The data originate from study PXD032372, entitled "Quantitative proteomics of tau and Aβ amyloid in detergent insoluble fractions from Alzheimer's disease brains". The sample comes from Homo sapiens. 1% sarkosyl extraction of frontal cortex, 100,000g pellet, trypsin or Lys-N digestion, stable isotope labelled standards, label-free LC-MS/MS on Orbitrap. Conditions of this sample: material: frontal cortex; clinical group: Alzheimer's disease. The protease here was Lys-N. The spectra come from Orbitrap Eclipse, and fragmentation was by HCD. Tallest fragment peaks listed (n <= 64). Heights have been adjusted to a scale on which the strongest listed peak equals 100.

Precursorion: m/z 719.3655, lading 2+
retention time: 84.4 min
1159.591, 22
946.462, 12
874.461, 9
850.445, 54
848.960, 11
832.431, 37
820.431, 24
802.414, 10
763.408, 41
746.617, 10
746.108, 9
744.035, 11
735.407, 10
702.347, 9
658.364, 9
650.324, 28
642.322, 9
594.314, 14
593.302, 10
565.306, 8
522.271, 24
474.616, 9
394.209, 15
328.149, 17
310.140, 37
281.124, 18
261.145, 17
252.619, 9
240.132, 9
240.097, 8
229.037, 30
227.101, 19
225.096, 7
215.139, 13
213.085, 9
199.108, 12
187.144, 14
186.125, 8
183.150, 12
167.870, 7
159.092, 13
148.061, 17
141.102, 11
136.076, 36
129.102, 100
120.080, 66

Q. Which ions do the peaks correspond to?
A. 148.06 y(1); 261.15 y(2); 281.12 b(2); 394.21 b(3); 522.27 b(4); 593.30 b(5); 650.32 b(6); 763.41 b(7); 850.45 b(8); 832.43 b(8)-18; 1159.59 b(11)-18; 565.31 a(5); 310.14 internal PET-18; 328.15 internal PET

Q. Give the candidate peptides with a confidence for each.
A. [+42.0106]-THLQAGLSPETLE (confidence 90%); else [+42.0106]-THLQAGLSPETIE (confidence 5%)

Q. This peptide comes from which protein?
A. Clavesin-2 (CLVS2, Q5SYC1), residues 2 to 14; it is shared, with other genes numbering 1.

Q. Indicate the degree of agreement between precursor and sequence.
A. Theory gives m/z 719.3646; the error is then +1.2 ppm.

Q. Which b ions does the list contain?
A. b2, b3, b4, b5, b6, b7 and b8.